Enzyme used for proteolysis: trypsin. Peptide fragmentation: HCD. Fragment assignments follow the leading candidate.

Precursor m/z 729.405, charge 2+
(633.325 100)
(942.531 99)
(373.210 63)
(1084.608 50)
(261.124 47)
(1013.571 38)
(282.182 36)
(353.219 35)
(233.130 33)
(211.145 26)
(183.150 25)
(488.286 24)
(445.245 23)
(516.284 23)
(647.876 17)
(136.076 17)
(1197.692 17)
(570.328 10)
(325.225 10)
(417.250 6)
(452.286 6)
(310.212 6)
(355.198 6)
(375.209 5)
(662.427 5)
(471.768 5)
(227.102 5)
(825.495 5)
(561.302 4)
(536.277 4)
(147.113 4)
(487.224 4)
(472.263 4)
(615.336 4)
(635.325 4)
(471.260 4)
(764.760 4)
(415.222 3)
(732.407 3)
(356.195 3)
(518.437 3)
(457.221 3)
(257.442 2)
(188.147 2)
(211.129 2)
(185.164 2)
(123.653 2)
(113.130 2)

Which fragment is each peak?
633.325 is y5; 942.531 is y8; 373.210 is y3; 1084.608 is y10; 261.124 is b2; 1013.571 is y9; 282.182 is int. PIA; 353.219 is int. PIAA; 233.130 is a2; 211.145 is int. PI; 183.150 is int. PI-CO; 488.286 is a5; 445.245 is b4; 516.284 is b5; 647.876 is y12++; 136.076 is imm(Y); 1197.692 is y11; 570.328 is int. PLVPY; 417.250 is a4; 310.212 is int. PLV; 355.198 is y3-H2O; 471.768 is y8++; 227.102 is int. PE; 825.495 is b8; 536.277 is y4; 147.113 is y1; 487.224 is int. PYPE; 356.195 is b3-H2O

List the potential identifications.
{"YPIAAPLVPYPEK": "99%"}